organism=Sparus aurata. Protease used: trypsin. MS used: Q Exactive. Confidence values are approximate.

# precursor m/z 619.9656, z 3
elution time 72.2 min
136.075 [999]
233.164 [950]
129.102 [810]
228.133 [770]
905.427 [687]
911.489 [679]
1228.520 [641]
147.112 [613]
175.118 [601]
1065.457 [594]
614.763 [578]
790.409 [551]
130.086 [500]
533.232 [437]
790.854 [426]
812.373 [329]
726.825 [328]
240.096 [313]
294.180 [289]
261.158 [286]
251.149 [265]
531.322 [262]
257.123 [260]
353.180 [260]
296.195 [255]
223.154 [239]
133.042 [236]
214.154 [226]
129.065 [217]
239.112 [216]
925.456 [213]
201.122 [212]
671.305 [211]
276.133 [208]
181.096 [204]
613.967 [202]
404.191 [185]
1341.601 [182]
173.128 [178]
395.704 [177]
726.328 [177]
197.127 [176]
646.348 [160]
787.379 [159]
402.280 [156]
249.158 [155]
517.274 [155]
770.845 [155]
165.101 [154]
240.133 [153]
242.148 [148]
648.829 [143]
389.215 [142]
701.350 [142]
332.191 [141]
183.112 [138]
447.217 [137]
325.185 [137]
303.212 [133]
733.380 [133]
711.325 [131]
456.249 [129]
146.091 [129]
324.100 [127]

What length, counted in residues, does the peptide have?
Residues: 15.

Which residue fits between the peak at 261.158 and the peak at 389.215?
The gap amounts to 128.057; the matching residue is glutamine (Q) at residue mass 128.059.

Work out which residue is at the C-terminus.
R, arginine.

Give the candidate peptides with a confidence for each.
{"LFQQIYC[+57.0215]DGSDEVKR": "99%"}

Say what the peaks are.
133.04 imm. C(cam), 136.08 imm. Y, 175.12 y1, 214.15 int QI-28, 233.16 a2, 242.15 int QI, 257.12 int QQ, 261.16 b2, 276.13 int FQ, 303.21 y2, 324.10 int YC[+57.0215], 389.22 b3, 395.70 y7^2, 402.28 y3, 404.19 int FQQ, 517.27 b4, 531.32 y4, 533.23 y9^2, 614.76 y10^2, 646.35 y5, 671.31 y11^2, 726.33 y12-18^2, 726.83 y12-17^2, 733.38 y6, 790.85 y13-17^2, 905.43 y8, 1065.46 y9, 1228.52 y10, 1341.60 y11

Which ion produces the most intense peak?
m/z 136.075 is due to imm. Y, that is, the immonium ion of tyrosine.

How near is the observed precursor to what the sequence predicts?
m/z (calc) = 619.9648; error = +1.2 ppm.

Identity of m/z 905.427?
m/z: 905.427 | Ion: y8 | Description: the last 8 residues (DGSDEVKR), charge 1+